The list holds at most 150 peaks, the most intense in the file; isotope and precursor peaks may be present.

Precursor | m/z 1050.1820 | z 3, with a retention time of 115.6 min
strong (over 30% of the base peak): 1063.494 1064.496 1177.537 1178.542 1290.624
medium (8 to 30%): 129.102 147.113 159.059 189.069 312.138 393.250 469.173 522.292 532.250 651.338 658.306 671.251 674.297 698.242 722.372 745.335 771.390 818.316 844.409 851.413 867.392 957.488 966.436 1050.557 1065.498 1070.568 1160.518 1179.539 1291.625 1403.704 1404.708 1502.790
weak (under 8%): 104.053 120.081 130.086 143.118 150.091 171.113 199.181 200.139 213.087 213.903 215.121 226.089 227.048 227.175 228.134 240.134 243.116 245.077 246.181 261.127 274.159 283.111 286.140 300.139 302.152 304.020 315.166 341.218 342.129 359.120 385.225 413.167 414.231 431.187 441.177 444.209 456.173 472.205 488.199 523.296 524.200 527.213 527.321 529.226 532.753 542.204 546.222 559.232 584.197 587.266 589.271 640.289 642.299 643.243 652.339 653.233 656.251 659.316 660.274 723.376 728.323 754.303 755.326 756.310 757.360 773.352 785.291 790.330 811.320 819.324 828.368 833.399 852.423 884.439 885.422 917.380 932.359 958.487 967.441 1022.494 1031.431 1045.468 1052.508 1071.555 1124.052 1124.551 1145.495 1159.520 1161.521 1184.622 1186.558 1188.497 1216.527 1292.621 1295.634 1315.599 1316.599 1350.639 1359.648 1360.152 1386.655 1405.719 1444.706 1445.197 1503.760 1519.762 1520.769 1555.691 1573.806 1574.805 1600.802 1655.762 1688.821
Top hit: LM[+15.9949]GIEDNISVDEKDAVLINPDEAEEFVK, high, 99%
Error: +2.3 ppm
Intensity explained: 62%
Backbone bonds with an ion: 18 of 27
Ions assigned:
y1+	147.113
y2+	246.181
y3+	393.250
y4+	522.292
y5+	651.338
y6+	722.372
y7+	851.413
y8+	966.436
y9+	1063.494
y9++	532.250
y10+	1177.537
y10++	589.271
y11+	1290.624
y12+	1403.704
y13+	1502.790
y14+	1573.806
y15+	1688.821
y20++	1124.052
y24++	1359.648
y26++	1444.706
b2+	261.127
y1-H2O+	129.102
y1-NH3+	130.086
y7-H2O+	833.399
y10-H2O+	1159.520
y10-NH3+	1160.518
y18-NH3++	1022.494
y24-H2O++	1350.639
b2-H2O+	243.116
b3-H2O+	300.139
internal GI-CO	143.118
internal GI	171.113
internal LI-CO	199.181
internal NI-CO	200.139
internal PD	213.087
internal LI	227.175
internal NI	228.134
internal ED	245.077
internal DAV	286.140
internal NIS	315.166
internal LIN	341.218
internal PDE	342.129
internal EDN	359.120
internal PDEA	413.167
internal EKDA	444.209
internal NPDE	456.173
internal IEDN	472.205
internal DEKD	488.199
internal PDEAEE	671.251
imm. M	104.053
imm. F	120.081
y4+ isotope	523.296
y9++ isotope	532.753
y5+ isotope	652.339
y6+ isotope	723.376
y7+ isotope	852.423
y8+ isotope	967.441
y9+ isotope	1064.496
y9+ 2nd isotope	1065.498
y20++ isotope	1124.551
y10-NH3+ isotope	1161.521
y10+ isotope	1178.542
y10+ 2nd isotope	1179.539
y11+ isotope	1291.625
y11+ 2nd isotope	1292.621
y24++ isotope	1360.152
y12+ isotope	1404.708
y12+ 2nd isotope	1405.719
y26++ isotope	1445.197
y14+ isotope	1574.805

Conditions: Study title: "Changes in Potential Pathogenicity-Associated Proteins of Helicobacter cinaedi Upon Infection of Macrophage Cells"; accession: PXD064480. The sample was prepared from Helicobacter cinaedi CCUG 18818 = ATCC BAA-847. Recorded for this sample: strain: ATCC BAA-847. The protease here was trypsin. Acquisition was done on Q Exactive HF.